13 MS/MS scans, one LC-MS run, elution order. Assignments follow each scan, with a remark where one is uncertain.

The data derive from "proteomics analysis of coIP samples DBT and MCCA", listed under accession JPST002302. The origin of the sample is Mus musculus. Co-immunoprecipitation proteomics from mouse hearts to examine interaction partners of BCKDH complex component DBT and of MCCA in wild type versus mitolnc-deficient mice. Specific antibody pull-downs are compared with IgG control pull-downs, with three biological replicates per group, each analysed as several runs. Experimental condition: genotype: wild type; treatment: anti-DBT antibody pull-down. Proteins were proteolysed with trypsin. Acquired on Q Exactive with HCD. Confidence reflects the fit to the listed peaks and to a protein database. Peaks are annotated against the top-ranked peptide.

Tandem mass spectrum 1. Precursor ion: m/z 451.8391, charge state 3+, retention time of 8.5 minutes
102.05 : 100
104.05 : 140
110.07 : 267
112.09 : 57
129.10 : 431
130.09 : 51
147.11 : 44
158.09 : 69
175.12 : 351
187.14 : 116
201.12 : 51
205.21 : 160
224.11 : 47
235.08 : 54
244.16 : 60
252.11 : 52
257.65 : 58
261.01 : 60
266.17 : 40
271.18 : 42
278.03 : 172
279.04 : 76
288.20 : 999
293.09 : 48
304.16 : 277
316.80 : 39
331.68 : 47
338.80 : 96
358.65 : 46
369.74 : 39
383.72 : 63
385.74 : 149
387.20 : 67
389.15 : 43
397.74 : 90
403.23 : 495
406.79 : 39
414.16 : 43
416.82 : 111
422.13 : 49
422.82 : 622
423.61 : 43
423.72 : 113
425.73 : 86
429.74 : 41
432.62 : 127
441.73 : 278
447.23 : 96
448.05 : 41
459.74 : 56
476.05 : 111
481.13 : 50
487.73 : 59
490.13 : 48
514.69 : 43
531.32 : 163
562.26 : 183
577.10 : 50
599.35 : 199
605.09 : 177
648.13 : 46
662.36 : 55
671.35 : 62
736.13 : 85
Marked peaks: 175.12 y1, 288.20 y2, 403.23 y3, 531.32 y4, 266.17 y4^2, 662.36 y5, 331.68 y5^2, 252.11 b2, 158.09 y1-NH3, 271.18 y2-NH3, 257.65 y4-NH3^2, 387.20 y6-H2O^2, 235.08 b2-NH3, 224.11 a2, 102.05 Imm-E, 104.05 Imm-M, 110.07 Imm-H, 112.09 Imm-R-NH3
Leading candidate: NHEEEMKDLR + an iron(III) ion in place of three protons (+52.911 Da) (site open)
Confidence in the match: strong
Alternative assignments: -
Taxon: Homo sapiens

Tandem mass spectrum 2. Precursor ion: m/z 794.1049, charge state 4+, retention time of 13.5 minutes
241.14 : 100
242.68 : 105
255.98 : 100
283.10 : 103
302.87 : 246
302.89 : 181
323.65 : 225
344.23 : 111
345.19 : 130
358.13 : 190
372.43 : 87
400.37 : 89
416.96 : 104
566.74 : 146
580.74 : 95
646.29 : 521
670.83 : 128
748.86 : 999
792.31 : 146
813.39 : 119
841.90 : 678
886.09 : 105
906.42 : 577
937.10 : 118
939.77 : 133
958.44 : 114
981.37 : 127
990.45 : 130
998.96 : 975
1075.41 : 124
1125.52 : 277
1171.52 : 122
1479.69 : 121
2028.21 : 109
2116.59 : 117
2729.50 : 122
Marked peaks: 345.19 y3, 646.29 y6, 323.65 y6^2, 748.86 y15^2, 813.39 y16^2, 841.90 y17^2, 906.42 y18^2, 998.96 y20^2, 1125.52 y23^2, 958.44 y29^3, 358.13 b4, 981.37 b10, 1479.69 y15-NH3, 990.45 y20-NH3^2, 283.10 b3-H2O, 580.74 b12-NH3^2
Leading candidate: GDQGPM[+15.9949]GHQGPVGQEGEPGRP[+15.9949]GSP[+15.9949]GLP[+15.9949]GMP[+15.9949]GR
Confidence in the match: very weak
Alternative assignments: GDQGPM[+15.9949]GHQGPVGQEGEP[+15.9949]GRPGSP[+15.9949]GLP[+15.9949]GMP[+15.9949]GR, very weak; GDQGPM[+15.9949]GHQGPVGQEGEP[+15.9949]GRP[+15.9949]GSPGLP[+15.9949]GMP[+15.9949]GR, very weak
Localization is not certain.

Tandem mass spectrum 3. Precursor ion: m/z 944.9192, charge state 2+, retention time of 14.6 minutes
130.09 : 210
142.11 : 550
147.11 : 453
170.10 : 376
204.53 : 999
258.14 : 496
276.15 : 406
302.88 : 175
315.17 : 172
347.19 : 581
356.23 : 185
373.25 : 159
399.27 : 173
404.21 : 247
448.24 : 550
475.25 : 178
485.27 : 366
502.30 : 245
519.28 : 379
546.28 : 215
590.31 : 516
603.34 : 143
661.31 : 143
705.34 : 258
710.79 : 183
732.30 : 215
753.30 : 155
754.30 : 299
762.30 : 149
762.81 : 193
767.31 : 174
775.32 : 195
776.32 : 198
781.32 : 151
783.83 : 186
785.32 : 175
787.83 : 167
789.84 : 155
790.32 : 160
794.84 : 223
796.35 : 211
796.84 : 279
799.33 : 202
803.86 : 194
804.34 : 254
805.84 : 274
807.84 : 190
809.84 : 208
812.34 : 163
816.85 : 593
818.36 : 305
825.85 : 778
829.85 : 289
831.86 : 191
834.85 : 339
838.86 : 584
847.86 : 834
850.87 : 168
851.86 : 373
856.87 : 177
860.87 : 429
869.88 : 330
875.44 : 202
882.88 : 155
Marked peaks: 147.11 y1, 276.15 y2, 347.19 y3, 448.24 y4, 519.28 y5, 590.31 y6, 705.34 y7, 875.44 y9, 130.09 y1-NH3, 258.14 y2-H2O, 315.17 int(AATA)
Leading candidate: TLKGETTTEAVDAATAEK with an iron(III) ion in place of three protons (+52.911 Da) (unlocalised)
Confidence in the match: weak
Alternative assignments: -

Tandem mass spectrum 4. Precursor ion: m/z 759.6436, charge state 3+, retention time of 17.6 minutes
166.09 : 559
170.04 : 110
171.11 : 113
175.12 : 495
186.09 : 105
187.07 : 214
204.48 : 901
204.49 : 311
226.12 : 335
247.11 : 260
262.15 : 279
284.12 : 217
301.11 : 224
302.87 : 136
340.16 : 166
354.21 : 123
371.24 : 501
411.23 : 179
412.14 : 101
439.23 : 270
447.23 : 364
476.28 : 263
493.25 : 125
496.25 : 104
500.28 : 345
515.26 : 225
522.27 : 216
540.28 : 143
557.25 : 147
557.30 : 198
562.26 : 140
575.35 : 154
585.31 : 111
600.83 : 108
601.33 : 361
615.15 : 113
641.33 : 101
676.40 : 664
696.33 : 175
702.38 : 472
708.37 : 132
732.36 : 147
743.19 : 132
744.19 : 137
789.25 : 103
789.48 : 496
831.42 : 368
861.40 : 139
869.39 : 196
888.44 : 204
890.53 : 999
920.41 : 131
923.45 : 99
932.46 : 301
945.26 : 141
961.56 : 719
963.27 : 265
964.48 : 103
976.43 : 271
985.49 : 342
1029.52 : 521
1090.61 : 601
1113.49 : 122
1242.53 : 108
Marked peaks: 175.12 y1, 371.24 y3, 500.28 y4, 601.33 y5, 702.38 y6, 831.42 y7, 932.46 y8, 1029.52 y9, 515.26 y9^2, 247.11 b2, 743.19 b6, 963.27 b8, 354.21 y3-NH3, 945.26 b8-H2O, 284.12 int(GEP)
Leading candidate: VM[+15.9949]AENEYGVGEPTETTEPVR with an iron(III) ion in place of three protons (+52.911 Da); the site is not settled
Confidence in the match: strong
Alternative assignments: -
Taxon: Mus musculus

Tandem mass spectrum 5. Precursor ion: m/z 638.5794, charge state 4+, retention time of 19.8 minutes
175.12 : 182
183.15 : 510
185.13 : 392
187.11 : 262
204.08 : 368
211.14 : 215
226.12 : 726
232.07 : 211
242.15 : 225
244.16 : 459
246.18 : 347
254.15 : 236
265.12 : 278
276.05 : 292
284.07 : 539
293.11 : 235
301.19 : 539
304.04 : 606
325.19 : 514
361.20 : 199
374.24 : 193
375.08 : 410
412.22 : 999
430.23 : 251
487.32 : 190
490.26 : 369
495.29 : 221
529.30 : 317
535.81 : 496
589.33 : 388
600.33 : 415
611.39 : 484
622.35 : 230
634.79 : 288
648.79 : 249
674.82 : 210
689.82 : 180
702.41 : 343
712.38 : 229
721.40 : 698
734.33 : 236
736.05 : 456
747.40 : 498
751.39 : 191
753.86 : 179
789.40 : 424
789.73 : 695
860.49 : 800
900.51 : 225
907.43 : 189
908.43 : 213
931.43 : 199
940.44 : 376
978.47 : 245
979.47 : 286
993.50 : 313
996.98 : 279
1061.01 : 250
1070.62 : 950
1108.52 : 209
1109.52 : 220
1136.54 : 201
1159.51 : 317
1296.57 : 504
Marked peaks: 246.18 y2, 374.24 y3, 487.32 y4, 244.16 y4^2, 702.41 y6, 860.49 y8, 1070.62 y10, 535.81 y10^2, 712.38 y19^3, 736.05 y20^3, 789.40 y21^3, 185.13 b2, 789.73 y21^3+i
Leading candidate: ALC[+57.0215]AEADRLQQSHPLSASQIQVK selected as M+1
Confidence in the match: weak
Alternative assignments: ALC[+57.0215]AEADRLQQ[+0.9840]SHPLSASQIQVK, weak
Deamidation and a 13C precursor both add about 1 Da.
Taxon: Mus musculus

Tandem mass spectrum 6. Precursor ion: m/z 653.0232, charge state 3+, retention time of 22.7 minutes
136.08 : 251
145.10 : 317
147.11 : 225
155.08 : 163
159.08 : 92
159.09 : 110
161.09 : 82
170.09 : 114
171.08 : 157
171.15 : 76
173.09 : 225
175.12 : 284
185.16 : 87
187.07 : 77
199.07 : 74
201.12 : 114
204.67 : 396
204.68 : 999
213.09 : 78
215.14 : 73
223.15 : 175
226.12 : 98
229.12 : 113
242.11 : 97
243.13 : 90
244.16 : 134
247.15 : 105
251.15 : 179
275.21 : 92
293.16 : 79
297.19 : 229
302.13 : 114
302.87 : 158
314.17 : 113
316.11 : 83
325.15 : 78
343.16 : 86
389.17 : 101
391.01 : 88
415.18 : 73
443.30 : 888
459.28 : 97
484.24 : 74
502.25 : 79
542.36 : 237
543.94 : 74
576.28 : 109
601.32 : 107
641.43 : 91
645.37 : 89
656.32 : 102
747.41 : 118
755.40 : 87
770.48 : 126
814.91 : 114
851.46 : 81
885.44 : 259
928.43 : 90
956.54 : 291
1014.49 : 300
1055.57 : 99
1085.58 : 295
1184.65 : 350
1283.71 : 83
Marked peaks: 147.11 y1, 275.21 y2, 443.30 y4, 542.36 y5, 641.43 y6, 770.48 y7, 956.54 y9, 1085.58 y10, 1184.65 y11, 1283.71 y12, 173.09 b2, 155.08 b2-H2O, 242.11 b3-H2O, 343.16 b4-H2O, 656.32 b7-H2O, 755.40 b8-H2O, 145.10 a2, 297.19 int(PAK), 302.13 int(TAE), 314.17 int(AEL), 316.11 int(Q[+0.9840]GE), 389.17 int(STAE), 415.18 int(VQ[+0.9840]GE)
Leading candidate: ATSTAELVVQ[+0.9840]GEEVVPAKK
Confidence in the match: strong
Alternative assignments: -
Chemical formula: C85H145N21O31 | Share of listed intensity explained: 42% | Taxon: Mus musculus | Residues the ladder does not order: A1-T2, S3-L7, G11-E12, P16-A17

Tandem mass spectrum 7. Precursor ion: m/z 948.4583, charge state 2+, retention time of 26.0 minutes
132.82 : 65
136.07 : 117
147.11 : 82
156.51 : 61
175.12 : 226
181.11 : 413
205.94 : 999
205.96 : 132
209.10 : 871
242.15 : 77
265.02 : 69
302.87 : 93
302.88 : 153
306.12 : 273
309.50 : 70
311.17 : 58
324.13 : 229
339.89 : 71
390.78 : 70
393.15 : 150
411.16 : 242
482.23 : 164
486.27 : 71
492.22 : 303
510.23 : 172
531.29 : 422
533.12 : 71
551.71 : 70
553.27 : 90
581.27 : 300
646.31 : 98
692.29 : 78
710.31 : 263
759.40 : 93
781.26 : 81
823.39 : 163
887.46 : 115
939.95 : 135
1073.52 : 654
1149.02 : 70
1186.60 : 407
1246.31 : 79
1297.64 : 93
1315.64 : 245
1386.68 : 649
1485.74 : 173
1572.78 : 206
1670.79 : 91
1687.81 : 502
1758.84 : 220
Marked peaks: 175.12 y1, 531.29 y4, 646.31 y5, 759.40 y6, 887.46 y7, 1073.52 y9, 1186.60 y10, 1315.64 y11, 1386.68 y12, 1485.74 y13, 1572.78 y14, 1687.81 y15, 1758.84 y16, 209.10 b2, 324.13 b3, 411.16 b4, 510.23 b5, 581.27 b6, 710.31 b7, 823.39 b8, 1297.64 y11-H2O, 1670.79 y15-NH3, 306.12 b3-H2O, 393.15 b4-H2O, 492.22 b5-H2O, 692.29 b7-H2O, 181.11 a2, 482.23 a5, 939.95 prec-NH3^2, 242.15 int(QI)
Leading candidate: HADSVAELGEQIDNLQ[+0.9840]R
Confidence in the match: moderate
Alternative assignments: HADSVAELGEQIDN[+0.9840]LQR, very weak
Localization is not certain.

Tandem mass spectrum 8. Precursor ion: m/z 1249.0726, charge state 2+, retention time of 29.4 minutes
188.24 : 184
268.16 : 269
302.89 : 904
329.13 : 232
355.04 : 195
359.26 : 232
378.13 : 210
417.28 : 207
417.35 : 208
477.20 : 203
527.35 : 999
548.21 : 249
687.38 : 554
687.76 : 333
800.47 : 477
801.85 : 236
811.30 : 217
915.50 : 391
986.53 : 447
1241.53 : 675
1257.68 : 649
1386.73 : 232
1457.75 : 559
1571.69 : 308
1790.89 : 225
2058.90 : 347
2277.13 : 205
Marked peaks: 359.26 y3, 527.35 y5, 687.38 y6, 800.47 y7, 915.50 y8, 986.53 y9, 1257.68 y12, 1386.73 y13, 1457.75 y14, 548.21 b5-H2O, 268.16 int(PAV), 329.13 int(C[+57.0215]PA), 378.13 int(TEM[+15.9949])
Leading candidate: TSTEM[+15.9949]SQEEAEGTLADLC[+57.0215]PAVLK selected as M+1
Confidence in the match: strong
Alternative assignments: -
Chemical formula: C102H170N26O42S2 | Share of listed intensity explained: 55% | Taxon: Mus musculus | Residues the ladder does not order: T1-E9, G12-L14, P19-A20, V21-K23

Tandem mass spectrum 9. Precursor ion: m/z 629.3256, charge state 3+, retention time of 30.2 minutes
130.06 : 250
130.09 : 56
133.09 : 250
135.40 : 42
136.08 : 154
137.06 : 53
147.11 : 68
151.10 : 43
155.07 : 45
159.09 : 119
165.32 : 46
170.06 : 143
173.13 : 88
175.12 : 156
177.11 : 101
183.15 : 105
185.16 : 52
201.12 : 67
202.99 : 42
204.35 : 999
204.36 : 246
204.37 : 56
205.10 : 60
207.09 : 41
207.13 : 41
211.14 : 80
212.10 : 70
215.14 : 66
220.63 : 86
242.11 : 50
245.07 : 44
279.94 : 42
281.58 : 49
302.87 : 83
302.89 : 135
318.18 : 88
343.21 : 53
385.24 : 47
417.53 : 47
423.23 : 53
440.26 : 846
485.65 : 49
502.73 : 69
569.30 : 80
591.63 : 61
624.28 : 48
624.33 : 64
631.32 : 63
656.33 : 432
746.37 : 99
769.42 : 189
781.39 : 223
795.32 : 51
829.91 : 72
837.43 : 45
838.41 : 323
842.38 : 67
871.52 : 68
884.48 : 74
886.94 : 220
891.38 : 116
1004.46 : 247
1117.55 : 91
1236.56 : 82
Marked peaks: 175.12 y1, 343.21 y3, 440.26 y4, 220.63 y4^2, 569.30 y5, 656.33 y6, 769.42 y7, 624.33 y11^2, 781.39 y14^2, 838.41 y15^2, 886.94 y16^2, 591.63 y16^3, 211.14 b2, 1004.46 b9, 1117.55 b10, 423.23 y4-NH3, 829.91 y15-NH3^2, 183.15 a2, 173.13 int(LS-CO), 201.12 int(LS), 212.10 int(PN), 215.14 int(TL)
Leading candidate: LPNANETLELLSEPPAR with a sodium ion in place of a proton (+21.982 Da); the site is not settled
Confidence in the match: strong
Alternative assignments: -
Taxon: Mus musculus

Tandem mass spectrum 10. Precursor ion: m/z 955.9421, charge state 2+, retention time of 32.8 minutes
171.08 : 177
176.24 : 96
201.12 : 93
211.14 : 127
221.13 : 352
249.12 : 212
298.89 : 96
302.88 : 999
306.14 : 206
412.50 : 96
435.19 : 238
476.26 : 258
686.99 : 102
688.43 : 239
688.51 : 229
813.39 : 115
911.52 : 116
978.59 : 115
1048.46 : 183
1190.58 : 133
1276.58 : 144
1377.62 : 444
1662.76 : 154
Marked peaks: 476.26 y4, 1048.46 y9, 1276.58 y11, 1377.62 y12, 1662.76 y15, 249.12 b2, 306.14 b3, 435.19 b4, 221.13 a2, 201.12 int(VT)
Leading candidate: TFGEVTDLDNEVN[+0.9840]GMLR
Confidence in the match: moderate
Alternative assignments: TFGEVTDLDN[+0.9840]EVNGMLR, very weak
Localization is not certain.
Taxon: Mus musculus

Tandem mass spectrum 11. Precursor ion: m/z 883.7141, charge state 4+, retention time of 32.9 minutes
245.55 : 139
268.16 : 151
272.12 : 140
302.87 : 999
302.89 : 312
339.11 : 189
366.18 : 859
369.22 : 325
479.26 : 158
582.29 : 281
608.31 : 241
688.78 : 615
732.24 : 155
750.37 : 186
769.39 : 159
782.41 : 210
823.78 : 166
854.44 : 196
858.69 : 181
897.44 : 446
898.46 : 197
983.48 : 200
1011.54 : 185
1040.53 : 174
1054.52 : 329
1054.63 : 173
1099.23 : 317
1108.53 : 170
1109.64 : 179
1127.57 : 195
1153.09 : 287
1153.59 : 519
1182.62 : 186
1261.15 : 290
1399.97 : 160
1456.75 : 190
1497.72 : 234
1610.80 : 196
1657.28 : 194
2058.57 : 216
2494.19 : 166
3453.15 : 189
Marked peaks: 608.31 y5, 854.44 y7, 983.48 y8, 1054.52 y9, 1182.62 y10, 1497.72 y13, 1610.80 y14, 1040.53 y18^2, 1153.09 y20^2, 366.18 b3, 479.26 b4, 750.37 b7, 897.44 b8, 272.12 int(AAE), 582.29 int(PQNLE), 1153.59 y20^2+i
Leading candidate: VHELAAEFISKPQNLEILEGEKAEFVC[+57.0215]TISK selected as M+2
Confidence in the match: strong
Alternative assignments: -
Chemical formula: C158H253N39O50S | Share of listed intensity explained: 42% | Taxon: Mus musculus | Residues the ladder does not order: V1-E3, A5-E7, I9-K11, P12-Q13, N14-I17, E19-E21, F25-V26, C27-K31

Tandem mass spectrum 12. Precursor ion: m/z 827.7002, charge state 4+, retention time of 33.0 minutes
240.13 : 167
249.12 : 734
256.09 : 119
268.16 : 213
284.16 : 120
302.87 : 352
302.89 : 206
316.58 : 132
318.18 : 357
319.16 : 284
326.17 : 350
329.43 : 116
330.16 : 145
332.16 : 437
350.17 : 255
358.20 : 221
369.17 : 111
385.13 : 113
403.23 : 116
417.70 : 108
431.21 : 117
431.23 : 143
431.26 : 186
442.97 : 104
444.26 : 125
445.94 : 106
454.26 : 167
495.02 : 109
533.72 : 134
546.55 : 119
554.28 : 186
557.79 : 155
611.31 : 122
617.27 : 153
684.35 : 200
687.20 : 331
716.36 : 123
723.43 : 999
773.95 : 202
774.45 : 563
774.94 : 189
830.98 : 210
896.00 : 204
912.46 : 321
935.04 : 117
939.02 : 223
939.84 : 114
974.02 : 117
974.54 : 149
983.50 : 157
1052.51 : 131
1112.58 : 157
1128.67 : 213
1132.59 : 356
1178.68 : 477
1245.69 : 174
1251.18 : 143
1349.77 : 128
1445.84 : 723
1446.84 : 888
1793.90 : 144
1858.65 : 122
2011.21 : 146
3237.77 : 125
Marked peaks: no ion series assigned
Leading candidate: no peptide assigned

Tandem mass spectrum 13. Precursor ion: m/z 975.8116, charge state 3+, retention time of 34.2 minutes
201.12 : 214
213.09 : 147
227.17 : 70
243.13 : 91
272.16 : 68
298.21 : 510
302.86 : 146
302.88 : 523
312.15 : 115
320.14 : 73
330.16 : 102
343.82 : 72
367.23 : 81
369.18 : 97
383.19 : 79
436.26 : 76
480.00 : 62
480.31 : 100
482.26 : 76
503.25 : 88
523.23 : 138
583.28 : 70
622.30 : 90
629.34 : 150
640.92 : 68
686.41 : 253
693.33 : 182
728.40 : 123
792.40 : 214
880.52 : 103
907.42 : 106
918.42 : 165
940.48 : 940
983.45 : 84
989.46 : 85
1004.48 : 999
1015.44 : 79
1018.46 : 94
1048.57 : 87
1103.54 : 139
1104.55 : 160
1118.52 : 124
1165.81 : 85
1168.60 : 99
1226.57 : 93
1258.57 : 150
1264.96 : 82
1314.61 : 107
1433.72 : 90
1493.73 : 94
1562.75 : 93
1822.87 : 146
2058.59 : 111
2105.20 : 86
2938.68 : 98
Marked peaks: 523.23 y4, 622.30 y5, 693.33 y6, 792.40 y7, 907.42 y8, 1004.48 y9, 1103.54 y10, 1314.61 y24^2, 298.21 b3, 1048.57 b10, 1493.73 b14, 1822.87 b17, 629.34 y6-CH4SO, 728.40 y7-CH4SO, 940.48 y9-CH4SO, 1168.60 y11-CH4SO, 480.31 b5-H2O, 880.52 b9-NH3, 1562.75 b15-H2O, 272.16 int(SLA), 312.15 int(VPD), 330.16 int(ESL), 383.19 int(PDVA), 482.26 int(PDVAV), 1104.55 y10+i
Leading candidate: ALLLSQSLAEGC[+57.0215]VESLEVPDVAVSNM[+15.9949]R plus a sodium ion in place of a proton (+21.982 Da), site not determined
Confidence in the match: weak
Alternative assignments: -